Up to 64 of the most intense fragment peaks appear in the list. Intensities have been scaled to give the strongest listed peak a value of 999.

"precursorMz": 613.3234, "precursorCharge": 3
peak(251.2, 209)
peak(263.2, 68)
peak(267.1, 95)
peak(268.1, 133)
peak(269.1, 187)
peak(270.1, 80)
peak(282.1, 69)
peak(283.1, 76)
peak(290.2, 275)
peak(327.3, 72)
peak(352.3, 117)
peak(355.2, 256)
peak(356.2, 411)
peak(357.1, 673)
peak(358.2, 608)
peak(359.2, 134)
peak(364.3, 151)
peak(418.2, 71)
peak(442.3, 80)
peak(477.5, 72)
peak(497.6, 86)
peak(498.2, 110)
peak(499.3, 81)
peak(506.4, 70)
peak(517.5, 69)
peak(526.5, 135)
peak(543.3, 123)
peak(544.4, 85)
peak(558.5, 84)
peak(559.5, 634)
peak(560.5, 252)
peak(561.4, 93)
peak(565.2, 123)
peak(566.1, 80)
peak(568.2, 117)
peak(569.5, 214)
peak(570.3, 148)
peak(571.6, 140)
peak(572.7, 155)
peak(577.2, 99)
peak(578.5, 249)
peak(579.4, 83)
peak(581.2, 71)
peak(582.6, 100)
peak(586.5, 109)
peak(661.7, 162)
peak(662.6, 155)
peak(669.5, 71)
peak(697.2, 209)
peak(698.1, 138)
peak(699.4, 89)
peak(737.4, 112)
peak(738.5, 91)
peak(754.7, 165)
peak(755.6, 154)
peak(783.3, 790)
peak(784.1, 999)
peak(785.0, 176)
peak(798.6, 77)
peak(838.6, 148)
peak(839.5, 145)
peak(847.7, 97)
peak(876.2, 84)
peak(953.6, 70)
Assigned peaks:
- y16(2+), 783.3
- y10(2+), 526.5
- y5, 568.2
- b6-H2O or y9(2+), 498.2
- y17(2+), 847.7
- y18(2+), 876.2
- y7, 798.6
- y2, 283.1
- y6, 669.5
- y10-H2O(2+), 517.5
Best candidate: SGQGDALASGPVETGPMK(+4)K(+4) (prob. 0.99)
Modifications: a SILAC label on K18 and a SILAC label on K19; Chemical formula: C76H120[2H]8N22O28S; Calculated monoisotopic mass: 1836.9491 Da; Protein's organism: Homo sapiens; Order taken from the database: G4-S9, G10-V12, G15-M17

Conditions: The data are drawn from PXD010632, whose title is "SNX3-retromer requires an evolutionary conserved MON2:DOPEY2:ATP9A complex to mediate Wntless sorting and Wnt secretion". Derived from Homo sapiens. Experimental condition: strain: RPE-1; material: cell lysate; extract: GFP nanotrap immunoprecipitation; silac channels: GFP (light), GFP-SNX3 (medium), GFP-SNX12 (heavy). Protease for the digest: trypsin. Instrument and fragmentation method: LTQ Orbitrap Velos, CID. Fragment masses are of low resolution, good to about 0.5 m/z.